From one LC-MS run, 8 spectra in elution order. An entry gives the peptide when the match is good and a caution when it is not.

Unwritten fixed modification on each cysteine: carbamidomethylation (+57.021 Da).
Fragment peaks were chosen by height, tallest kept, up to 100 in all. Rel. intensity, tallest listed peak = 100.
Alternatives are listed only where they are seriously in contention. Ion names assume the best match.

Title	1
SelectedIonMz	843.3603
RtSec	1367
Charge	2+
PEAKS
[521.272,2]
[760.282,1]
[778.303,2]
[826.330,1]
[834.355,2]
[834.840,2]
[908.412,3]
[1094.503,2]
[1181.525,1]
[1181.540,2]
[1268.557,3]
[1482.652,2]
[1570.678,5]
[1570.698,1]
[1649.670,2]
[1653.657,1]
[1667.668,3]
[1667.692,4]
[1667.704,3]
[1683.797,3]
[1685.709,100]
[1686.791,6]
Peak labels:
m/z 1685.709: precursor
m/z 1570.678: y14
m/z 908.412: y8
m/z 1268.557: y11
m/z 834.355: precursor-H2O++
m/z 1094.503: y9
m/z 834.840: precursor-NH3++
m/z 778.303: b7
m/z 521.272: y4
m/z 1181.525: y10
m/z 760.282: b7-H2O
Proposed sequence: N[Deamidated]SSQSSWGTNDDMKK, 80%; or NSSQ[Deamidated]SSWGTNDDMKK, 10%
The peaks do not settle the modification site.

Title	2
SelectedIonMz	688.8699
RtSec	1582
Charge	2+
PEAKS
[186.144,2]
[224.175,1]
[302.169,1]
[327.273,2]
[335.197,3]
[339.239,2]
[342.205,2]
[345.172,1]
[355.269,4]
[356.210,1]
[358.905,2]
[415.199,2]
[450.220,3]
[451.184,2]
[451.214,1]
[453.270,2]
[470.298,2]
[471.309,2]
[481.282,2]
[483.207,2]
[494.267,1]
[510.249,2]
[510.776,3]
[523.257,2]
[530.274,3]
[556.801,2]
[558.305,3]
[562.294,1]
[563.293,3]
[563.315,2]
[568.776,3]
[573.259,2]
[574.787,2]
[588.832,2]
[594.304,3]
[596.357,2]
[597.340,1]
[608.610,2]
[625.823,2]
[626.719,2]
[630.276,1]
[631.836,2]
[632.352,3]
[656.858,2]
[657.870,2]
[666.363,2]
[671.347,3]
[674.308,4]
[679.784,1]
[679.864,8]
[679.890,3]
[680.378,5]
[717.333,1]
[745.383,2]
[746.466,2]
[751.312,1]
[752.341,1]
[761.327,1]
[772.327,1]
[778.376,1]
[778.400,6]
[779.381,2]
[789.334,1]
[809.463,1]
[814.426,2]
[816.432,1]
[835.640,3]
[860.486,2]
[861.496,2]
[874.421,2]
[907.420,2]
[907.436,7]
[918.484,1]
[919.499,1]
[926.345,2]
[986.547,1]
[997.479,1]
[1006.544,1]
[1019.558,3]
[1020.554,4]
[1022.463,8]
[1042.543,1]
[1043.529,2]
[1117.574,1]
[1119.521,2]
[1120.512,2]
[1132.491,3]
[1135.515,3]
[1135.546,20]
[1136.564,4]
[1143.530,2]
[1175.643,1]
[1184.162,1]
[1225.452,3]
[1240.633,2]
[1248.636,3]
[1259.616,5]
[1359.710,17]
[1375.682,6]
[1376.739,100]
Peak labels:
m/z 1135.546: y10
m/z 1022.463: y9
m/z 679.864: precursor-H2O++
m/z 907.436: y8
m/z 778.400: y7
m/z 355.269: b3
m/z 1248.636: y11
m/z 450.220: y4
m/z 335.197: y3
m/z 814.426: b7
m/z 470.298: b4
m/z 342.205: internal-IID
m/z 453.270: b4-NH3
m/z 327.273: a3
m/z 224.175: b2-H2O
m/z 1042.543: b9
Proposed sequence: KIIDESQLDTSK, 99%
Cleavage: one end was not made by the enzyme

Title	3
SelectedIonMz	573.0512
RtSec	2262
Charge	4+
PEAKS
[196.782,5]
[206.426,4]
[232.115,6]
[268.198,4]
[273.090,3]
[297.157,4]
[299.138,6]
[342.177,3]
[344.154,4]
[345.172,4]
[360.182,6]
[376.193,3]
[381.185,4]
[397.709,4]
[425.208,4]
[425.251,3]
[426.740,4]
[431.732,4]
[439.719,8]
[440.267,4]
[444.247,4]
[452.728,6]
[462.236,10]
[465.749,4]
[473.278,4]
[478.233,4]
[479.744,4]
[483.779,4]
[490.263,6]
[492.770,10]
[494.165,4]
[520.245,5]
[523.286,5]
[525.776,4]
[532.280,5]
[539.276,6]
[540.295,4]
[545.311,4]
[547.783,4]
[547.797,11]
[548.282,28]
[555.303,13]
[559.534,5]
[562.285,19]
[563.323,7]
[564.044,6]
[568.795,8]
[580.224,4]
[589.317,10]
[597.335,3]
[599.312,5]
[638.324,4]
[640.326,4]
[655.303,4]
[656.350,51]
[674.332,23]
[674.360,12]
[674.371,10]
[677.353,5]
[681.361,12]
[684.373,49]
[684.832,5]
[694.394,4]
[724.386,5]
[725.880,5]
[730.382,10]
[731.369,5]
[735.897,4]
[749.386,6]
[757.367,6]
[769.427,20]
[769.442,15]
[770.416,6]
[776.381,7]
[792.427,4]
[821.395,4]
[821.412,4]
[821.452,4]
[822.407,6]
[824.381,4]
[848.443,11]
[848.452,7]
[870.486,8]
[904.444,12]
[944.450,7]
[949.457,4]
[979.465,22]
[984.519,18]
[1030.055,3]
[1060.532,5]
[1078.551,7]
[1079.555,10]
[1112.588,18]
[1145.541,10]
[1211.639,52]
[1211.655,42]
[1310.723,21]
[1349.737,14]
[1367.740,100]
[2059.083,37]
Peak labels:
m/z 1367.740: y12
m/z 656.350: y5
m/z 684.373: y12++
m/z 1211.655: y10
m/z 2059.083: y18
m/z 548.282: y9-NH3++
m/z 674.332: b6
m/z 979.465: b9
m/z 1310.723: y11
m/z 769.427: y6
m/z 1112.588: y9
m/z 984.519: y8
m/z 1349.737: y12-H2O
m/z 555.303: y4
m/z 904.444: b8-H2O
m/z 492.770: y8++
m/z 589.317: b11++
m/z 1079.555: b10 isotope
m/z 870.486: y7
m/z 568.795: precursor-NH3++++
m/z 1078.551: b10
m/z 490.263: y13+++
m/z 452.728: b8-H2O++
m/z 1060.532: b10-H2O
m/z 725.880: y13-H2O++
m/z 444.247: internal-SKLD
m/z 821.412: b7
m/z 426.740: y7-H2O++
m/z 440.267: y3
m/z 547.783: y9-H2O++
m/z 638.324: y5-H2O
m/z 1030.055: y18++
m/z 342.177: internal-VQN
Proposed sequence: TESKLDFTGVVQNTITN[Deamidated]HKR, 95%

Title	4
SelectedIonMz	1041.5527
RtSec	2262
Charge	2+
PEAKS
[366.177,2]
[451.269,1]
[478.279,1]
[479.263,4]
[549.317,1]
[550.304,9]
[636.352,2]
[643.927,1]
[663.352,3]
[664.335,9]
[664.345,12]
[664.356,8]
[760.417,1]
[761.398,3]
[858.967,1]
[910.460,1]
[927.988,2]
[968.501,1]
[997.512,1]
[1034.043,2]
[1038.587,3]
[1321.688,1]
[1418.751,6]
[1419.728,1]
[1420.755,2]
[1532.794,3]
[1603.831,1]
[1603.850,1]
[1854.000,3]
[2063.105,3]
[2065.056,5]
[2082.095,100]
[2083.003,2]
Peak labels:
m/z 2082.095: precursor
m/z 664.345: b6
m/z 550.304: b5
m/z 1418.751: y14
m/z 479.263: b4
m/z 1532.794: y15
m/z 1854.000: y18
m/z 1038.587: y10
m/z 761.398: b7
m/z 366.177: b3
m/z 636.352: a6
m/z 910.460: b18-NH3++
m/z 1603.831: y16
m/z 1321.688: y13
m/z 451.269: a4
m/z 858.967: y17++
m/z 968.501: b19++
Proposed sequence: VQ[Deamidated]HIANPPADGSSIAYTLVK, 80%

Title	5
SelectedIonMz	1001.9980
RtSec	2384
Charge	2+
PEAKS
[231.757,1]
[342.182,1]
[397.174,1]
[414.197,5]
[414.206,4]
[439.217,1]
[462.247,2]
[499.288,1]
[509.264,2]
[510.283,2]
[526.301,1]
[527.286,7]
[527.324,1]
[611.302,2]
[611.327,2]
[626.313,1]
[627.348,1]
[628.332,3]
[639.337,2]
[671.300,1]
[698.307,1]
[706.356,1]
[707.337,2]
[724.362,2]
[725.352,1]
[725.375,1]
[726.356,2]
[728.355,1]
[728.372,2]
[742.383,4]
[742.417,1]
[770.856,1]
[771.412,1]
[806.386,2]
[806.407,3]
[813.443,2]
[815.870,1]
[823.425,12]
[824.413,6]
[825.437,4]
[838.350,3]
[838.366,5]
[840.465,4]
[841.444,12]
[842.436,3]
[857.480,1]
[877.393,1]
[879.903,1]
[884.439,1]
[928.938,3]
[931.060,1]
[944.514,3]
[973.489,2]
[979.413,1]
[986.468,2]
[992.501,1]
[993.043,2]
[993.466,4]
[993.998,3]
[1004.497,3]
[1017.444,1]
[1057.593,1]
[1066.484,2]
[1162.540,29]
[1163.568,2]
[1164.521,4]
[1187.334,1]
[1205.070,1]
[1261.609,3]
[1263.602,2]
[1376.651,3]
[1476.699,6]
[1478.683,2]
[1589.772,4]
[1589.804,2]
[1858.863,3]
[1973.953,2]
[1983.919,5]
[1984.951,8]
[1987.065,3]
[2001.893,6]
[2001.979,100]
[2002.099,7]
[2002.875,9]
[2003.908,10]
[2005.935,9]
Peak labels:
m/z 1162.540: y10
m/z 841.444: b8
m/z 823.425: b8-H2O
m/z 527.286: b5
m/z 1476.699: y13
m/z 824.413: b8-NH3
m/z 414.197: b4
m/z 838.366: y7
m/z 993.466: precursor-NH3++
m/z 742.383: b7
m/z 1589.772: y14
m/z 628.332: b6
m/z 1261.609: y11
m/z 611.302: b6-NH3
m/z 724.362: b7-H2O
m/z 509.264: b5-H2O
m/z 813.443: a8
m/z 462.247: y4
m/z 1263.602: b12-NH3
m/z 725.352: b7-NH3
m/z 499.288: a5
m/z 397.174: b4-NH3
Proposed sequence: AN[Deamidated]QVITNVPNIDM[Oxidation]NSDLK, 65%; or ANQ[Deamidated]VITNVPNIDM[Oxidation]NSDLK, 25%
The peaks do not settle the modification site.

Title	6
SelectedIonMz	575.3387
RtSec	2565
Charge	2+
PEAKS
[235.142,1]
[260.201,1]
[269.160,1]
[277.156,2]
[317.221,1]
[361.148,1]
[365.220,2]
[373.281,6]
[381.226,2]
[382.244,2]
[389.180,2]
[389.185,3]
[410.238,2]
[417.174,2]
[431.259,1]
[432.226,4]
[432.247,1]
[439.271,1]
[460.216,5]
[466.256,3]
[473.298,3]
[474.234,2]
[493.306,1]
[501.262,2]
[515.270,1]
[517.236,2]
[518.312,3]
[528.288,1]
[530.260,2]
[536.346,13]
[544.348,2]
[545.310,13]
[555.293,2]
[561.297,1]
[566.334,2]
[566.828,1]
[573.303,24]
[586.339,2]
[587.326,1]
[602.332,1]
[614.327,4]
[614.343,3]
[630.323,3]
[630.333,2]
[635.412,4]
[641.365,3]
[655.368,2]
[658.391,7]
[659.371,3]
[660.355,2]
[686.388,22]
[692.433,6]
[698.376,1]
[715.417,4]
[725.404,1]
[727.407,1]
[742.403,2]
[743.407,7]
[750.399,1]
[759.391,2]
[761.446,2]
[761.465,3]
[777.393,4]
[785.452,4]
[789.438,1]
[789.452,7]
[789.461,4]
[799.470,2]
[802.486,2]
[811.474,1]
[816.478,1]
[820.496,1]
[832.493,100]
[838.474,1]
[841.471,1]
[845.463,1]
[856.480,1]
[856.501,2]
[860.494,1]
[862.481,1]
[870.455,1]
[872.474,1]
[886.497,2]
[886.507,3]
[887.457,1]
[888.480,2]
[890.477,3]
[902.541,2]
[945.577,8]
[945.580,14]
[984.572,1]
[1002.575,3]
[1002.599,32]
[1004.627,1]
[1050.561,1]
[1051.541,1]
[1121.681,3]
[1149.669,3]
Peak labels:
m/z 832.493: y8
m/z 1002.599: y10
m/z 536.346: y4
m/z 945.577: y9
m/z 373.281: y3
m/z 692.433: y6
m/z 635.412: y5
m/z 777.393: b8
m/z 614.327: b7
m/z 890.477: b9
m/z 1149.669: precursor
m/z 389.180: internal-S[Dehydrated]GVY
m/z 566.334: precursor-H2O++
m/z 277.156: internal-YL
m/z 759.391: b8-H2O
m/z 566.828: precursor-NH3++
m/z 872.474: b9-H2O
m/z 862.481: a9
Proposed sequence: FGIAS[Dehydrated]GVYLLK, 90%

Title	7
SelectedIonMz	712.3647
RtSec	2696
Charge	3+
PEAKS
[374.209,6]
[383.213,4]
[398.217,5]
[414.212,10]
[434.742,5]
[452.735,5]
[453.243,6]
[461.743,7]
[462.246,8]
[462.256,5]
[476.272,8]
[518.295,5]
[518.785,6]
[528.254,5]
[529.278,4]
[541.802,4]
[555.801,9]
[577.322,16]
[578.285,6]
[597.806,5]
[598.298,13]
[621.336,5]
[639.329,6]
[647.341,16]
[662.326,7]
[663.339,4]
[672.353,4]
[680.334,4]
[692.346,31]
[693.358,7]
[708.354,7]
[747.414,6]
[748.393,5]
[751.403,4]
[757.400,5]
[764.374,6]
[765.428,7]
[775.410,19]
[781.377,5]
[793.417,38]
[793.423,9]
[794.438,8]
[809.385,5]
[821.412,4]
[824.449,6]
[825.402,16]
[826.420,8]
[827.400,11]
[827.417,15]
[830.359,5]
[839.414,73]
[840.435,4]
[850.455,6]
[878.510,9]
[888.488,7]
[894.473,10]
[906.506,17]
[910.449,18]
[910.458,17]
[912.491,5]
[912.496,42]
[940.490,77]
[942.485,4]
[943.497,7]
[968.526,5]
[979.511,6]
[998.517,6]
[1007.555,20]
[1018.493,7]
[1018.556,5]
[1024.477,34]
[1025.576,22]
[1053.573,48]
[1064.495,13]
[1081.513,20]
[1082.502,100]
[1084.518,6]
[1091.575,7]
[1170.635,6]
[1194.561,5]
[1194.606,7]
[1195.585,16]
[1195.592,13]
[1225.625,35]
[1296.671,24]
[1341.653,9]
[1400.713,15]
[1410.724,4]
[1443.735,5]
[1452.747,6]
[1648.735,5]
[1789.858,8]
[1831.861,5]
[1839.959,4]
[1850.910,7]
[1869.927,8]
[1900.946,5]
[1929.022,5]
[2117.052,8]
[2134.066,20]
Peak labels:
m/z 1082.502: y10
m/z 940.490: b8
m/z 839.414: y7
m/z 1053.573: b9
m/z 912.496: a8
m/z 1225.625: b11
m/z 692.346: y6
m/z 1296.671: b12
m/z 1025.576: a9
m/z 775.410: b7-H2O
m/z 910.449: y8
m/z 1195.585: y11
m/z 577.322: y5
m/z 1064.495: y10-H2O
m/z 598.298: y11++
m/z 555.801: b10++
m/z 793.423: b7
m/z 462.246: b8-H2O++ isotope
m/z 476.272: y4
m/z 1869.927: y17
m/z 662.326: b6-H2O
m/z 461.743: b8-H2O++
m/z 765.428: a7
m/z 1443.735: b13
m/z 821.412: y7-H2O
m/z 680.334: b6
Proposed sequence: HKPESTLFLGN[Deamidated]AFDTEISK, 98%

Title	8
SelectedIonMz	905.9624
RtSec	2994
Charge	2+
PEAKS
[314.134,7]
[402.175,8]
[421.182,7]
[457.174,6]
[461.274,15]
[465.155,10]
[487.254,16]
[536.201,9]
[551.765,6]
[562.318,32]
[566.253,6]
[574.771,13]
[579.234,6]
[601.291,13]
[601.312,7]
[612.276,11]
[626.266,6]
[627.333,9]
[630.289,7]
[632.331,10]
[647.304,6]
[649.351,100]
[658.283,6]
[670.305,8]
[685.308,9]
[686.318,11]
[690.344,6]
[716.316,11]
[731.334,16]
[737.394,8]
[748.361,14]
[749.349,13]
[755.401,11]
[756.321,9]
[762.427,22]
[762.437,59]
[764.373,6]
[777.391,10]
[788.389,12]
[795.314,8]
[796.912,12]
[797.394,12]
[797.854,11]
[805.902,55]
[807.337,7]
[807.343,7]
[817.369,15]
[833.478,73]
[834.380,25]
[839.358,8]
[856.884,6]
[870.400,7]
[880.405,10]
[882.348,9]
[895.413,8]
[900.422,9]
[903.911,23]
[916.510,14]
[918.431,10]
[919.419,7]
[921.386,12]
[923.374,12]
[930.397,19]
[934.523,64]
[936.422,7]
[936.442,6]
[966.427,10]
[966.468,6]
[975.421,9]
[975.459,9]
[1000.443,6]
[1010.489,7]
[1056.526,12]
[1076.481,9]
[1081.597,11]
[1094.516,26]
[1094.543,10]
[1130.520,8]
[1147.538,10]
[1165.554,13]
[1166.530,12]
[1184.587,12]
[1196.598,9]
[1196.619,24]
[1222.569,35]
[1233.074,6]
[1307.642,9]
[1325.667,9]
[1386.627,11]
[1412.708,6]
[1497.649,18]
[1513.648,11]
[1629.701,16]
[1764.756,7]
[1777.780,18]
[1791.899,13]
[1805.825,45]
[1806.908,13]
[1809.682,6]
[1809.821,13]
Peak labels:
m/z 649.351: y11++
m/z 805.902: y14++
m/z 487.254: y4
m/z 748.361: y13-H2O++
m/z 601.291: y5
m/z 797.394: y14-NH3++
m/z 1184.587: y10
m/z 796.912: y14-H2O++
m/z 1056.526: y9
m/z 716.316: y6
m/z 755.401: b7
m/z 627.333: b6
m/z 1307.642: b12-NH3
m/z 737.394: b7-H2O
m/z 314.134: internal-PTD
m/z 1412.708: y12
Proposed sequence: SLPTDLQNLIN[Deamidated]NPENK, 75%; or SLPTDLQN[Deamidated]LINNPENK, 20%
The peaks do not settle the modification site.

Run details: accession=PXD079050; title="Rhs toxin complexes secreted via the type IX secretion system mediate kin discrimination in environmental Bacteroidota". The analysed material came from Chryseobacterium nematophagum. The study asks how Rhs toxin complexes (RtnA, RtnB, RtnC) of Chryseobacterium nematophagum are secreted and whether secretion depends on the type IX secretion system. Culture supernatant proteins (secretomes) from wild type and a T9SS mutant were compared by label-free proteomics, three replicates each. Sample conditions: material: culture supernatant (secreted proteins); genotype: wild type; time: overnight culture; extract: TCA precipitation. enzyme=trypsin. The instrument was timsTOF HT.